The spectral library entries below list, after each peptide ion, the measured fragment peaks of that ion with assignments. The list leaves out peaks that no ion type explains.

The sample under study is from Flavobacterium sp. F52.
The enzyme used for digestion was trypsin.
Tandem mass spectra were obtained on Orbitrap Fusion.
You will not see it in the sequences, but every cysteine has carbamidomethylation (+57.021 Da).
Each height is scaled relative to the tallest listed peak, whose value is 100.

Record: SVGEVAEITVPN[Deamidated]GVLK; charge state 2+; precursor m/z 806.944
```text
#1 270.182 = 4 internal GVL
#2 286.141 = 4 internal VGE
#3 345.175 = 5 a(4)
#4 355.161 = 5 b(4)-H2O
#5 357.176 = 5 internal GEVA
#6 369.178 = 3 internal VPN[Deamidated]G
#7 373.172 = 13 b(4)
#8 416.285 = 4 y(4)
#9 444.245 = 5 a(5)
#10 454.225 = 6 b(5)-H2O
#11 472.241 = 7 b(5)
#12 525.263 = 8 b(6)-H2O
#13 531.307 = 3 y(5)
#14 543.278 = 5 b(6)
#15 628.364 = 100 y(6)
#16 644.326 = 4 a(7)
#17 654.307 = 8 b(7)-H2O
#18 672.318 = 12 b(7)
#19 727.432 = 15 y(7)
#20 757.409 = 3 a(8)
#21 767.394 = 3 b(8)-H2O
#22 785.404 = 11 b(8)
#23 797.944 = 9 parent-H2O^2+
#24 828.479 = 46 y(8)
#25 868.430 = 5 b(9)-H2O
#26 886.447 = 6 b(9)
#27 941.561 = 23 y(9)
#28 967.509 = 10 b(10)-H2O
#29 1070.605 = 20 y(10)
#30 1141.644 = 18 y(11)
#31 1240.717 = 5 y(12)
```
Confidence: 98%

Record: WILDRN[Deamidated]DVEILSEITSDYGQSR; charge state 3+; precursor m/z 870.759
```text
#1 330.166 = 3 internal LSE
#2 390.210 = 3 y(3)
#3 447.228 = 10 y(4)
#4 513.742 = 5 y(9)^2+
#5 571.778 = 5 b(9)^2+
#6 610.294 = 23 y(5)
#7 628.318 = 35 b(10)^2+
#8 669.312 = 4 y(12)-H2O^2+
#9 678.318 = 6 y(12)^2+
#10 684.372 = 5 b(5)
#11 684.860 = 32 b(11)^2+
#12 719.373 = 13 b(12)-H2O^2+
#13 725.318 = 37 y(6)
#14 728.373 = 17 b(12)^2+
#15 734.859 = 8 y(13)^2+
#16 783.891 = 30 b(13)-H2O^2+
#17 784.390 = 35 b(13)-NH3^2+
#18 792.895 = 36 b(13)^2+
#19 812.350 = 62 y(7)
#20 849.438 = 18 b(14)^2+
#21 849.941 = 26 b(14)^2+ M+1
#22 864.757 = 15 parent-H2O^3+
#23 890.951 = 5 b(15)-H2O^2+
#24 895.390 = 8 y(8)-H2O
#25 899.966 = 24 b(15)^2+
#26 913.397 = 100 y(8)
#27 934.466 = 7 b(16)-H2O^2+
#28 943.470 = 3 b(16)^2+
#29 1000.995 = 9 b(17)^2+
#30 1026.482 = 25 y(9)
#31 1082.523 = 5 b(18)^2+
#32 1155.528 = 6 y(10)
#33 1156.522 = 8 y(10) M+1
#34 1175.072 = 6 b(20)^2+
#35 1242.558 = 4 y(11)
#36 1255.628 = 5 b(10)
```
Confidence: 85%

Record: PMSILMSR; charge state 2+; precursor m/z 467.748
```text
#1 245.125 = 2 y(2)-NH3
#2 253.641 = 3 y(4)^2+
#3 316.130 = 6 b(3)
#4 393.194 = 5 y(3)
#5 411.207 = 3 b(4)-H2O
#6 458.734 = 5 parent-H2O^2+
#7 506.273 = 15 y(4)
#8 619.358 = 9 y(5)
#9 689.357 = 2 y(6)-NH3
#10 706.387 = 100 y(6)
#11 819.412 = 4 y(7)-H2O
#12 837.428 = 63 y(7)
```
Confidence: 98%

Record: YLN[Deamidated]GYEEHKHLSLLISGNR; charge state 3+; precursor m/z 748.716
```text
#1 249.160 = 13 a(2)
#2 277.154 = 17 b(2)
#3 433.215 = 6 y(4)
#4 546.293 = 13 y(5)
#5 555.322 = 11 y(10)^2+
#6 618.326 = 6 y(16)^3+
#7 619.370 = 7 y(11)^2+
#8 636.789 = 7 b(10)^2+
#9 656.669 = 25 y(17)^3+
#10 657.002 = 43 y(17)^3+ M+1
#11 659.381 = 13 y(6)
#12 687.895 = 4 y(12)^2+
#13 693.328 = 15 b(11)^2+
#14 694.360 = 18 y(18)^3+
#15 736.838 = 11 b(12)^2+
#16 742.710 = 10 parent-H2O^3+
#17 743.048 = 22 parent-NH3^3+
#18 752.418 = 8 y(13)^2+
#19 752.913 = 8 y(13)^2+ M+1
#20 772.467 = 6 y(7)
#21 793.386 = 6 b(13)^2+
#22 816.943 = 13 y(14)^2+
#23 849.933 = 6 b(14)^2+
#24 850.428 = 7 b(14)^2+ M+1
#25 859.491 = 16 y(8)
#26 926.984 = 21 y(16)^2+
#27 972.584 = 10 y(9)
#28 984.496 = 68 y(17)^2+
#29 984.997 = 100 y(17)^2+ M+1
#30 1041.032 = 12 y(18)^2+
```
Confidence: 99%